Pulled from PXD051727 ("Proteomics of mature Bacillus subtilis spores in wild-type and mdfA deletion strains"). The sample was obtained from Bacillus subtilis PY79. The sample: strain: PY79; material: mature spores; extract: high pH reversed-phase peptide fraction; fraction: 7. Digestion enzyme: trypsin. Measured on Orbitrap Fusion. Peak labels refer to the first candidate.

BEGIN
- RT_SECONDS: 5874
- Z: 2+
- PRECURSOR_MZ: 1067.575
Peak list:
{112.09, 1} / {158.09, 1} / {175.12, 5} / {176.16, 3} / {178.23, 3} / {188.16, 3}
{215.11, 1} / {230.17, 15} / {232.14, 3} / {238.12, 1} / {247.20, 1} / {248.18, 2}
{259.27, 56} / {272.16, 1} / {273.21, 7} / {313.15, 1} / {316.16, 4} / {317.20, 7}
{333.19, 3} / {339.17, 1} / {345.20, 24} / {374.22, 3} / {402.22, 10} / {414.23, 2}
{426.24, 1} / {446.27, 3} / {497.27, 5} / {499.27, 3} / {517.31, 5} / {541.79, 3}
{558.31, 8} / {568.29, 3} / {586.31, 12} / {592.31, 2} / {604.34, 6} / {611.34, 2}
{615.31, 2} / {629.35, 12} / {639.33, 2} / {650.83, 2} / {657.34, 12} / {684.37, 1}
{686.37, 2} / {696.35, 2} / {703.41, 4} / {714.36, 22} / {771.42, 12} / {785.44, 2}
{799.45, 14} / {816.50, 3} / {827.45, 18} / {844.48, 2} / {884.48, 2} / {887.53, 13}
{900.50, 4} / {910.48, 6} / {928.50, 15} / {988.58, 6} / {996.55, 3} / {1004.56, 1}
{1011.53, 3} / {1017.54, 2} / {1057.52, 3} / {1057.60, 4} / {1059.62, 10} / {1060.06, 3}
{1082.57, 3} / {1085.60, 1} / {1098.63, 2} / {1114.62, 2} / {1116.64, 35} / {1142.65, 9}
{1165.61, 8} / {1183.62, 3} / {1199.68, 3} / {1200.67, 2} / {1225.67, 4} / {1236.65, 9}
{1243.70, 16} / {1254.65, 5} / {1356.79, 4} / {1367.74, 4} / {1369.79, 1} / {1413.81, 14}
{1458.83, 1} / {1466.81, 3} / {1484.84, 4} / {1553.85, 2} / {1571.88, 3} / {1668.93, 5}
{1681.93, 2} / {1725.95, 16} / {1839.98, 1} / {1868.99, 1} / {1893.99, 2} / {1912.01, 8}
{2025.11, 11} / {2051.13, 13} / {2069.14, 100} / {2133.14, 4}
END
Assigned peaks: 175.12 = y1, 232.14 = y2, 333.19 = y3, 446.27 = y4, 517.31 = y5, 604.34 = y6, 703.41 = y7, 816.50 = y8, 887.53 = y9, 988.58 = y10, 1059.62 = y11, 345.20 = b1, 402.22 = b2, 499.27 = b3, 586.31 = b4, 657.34 = b5, 714.36 = b6, 827.45 = b7, 928.50 = b8, 158.09 = y1-NH3, 215.11 = y2-NH3, 316.16 = y3-NH3, 1142.65 = y12-CH4SO, 1243.70 = y13-CH4SO, 1356.79 = y14-CH4SO, 1413.81 = y15-CH4SO, 1484.84 = y16-CH4SO, 1571.88 = y17-CH4SO, 1668.93 = y18-CH4SO, 1725.95 = y19-CH4SO, 568.29 = b4-H2O, 639.33 = b5-H2O, 696.35 = b6-H2O, 910.48 = b8-H2O, 1011.53 = b9-CH4SO, 1057.52 = b9-H2O, 1082.57 = b10-CH4SO, 1183.62 = b11-CH4SO, 1254.65 = b12-CH4SO, 1367.74 = b13-CH4SO, 1466.81 = b14-CH4SO, 1553.85 = b15-CH4SO, 317.20 = a1, 374.22 = a2, 558.31 = a4, 629.35 = a5, 686.37 = a6, 799.45 = a7, 900.50 = a8, 272.16 = internal GIT, 313.15 = internal GPSA, 426.24 = internal PSAGI, 112.09 = imm(R-NH3), 230.17 = cleaved tag
Candidates:
* (+229.16)-DGPSAGITM(+15.99)ATALVSALTGR	very high
Theoretical neutral mass: 2133.1303 Da
Intensity explained: 52%
Backbone bonds with an ion: 19 of 19
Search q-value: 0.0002
From protein: Lon protease 1 (lon1, P37945)
Location: 674-693
Taxon: Bacillus subtilis
Observed mass: 2133.135 Da
Residues the ladder does not order: none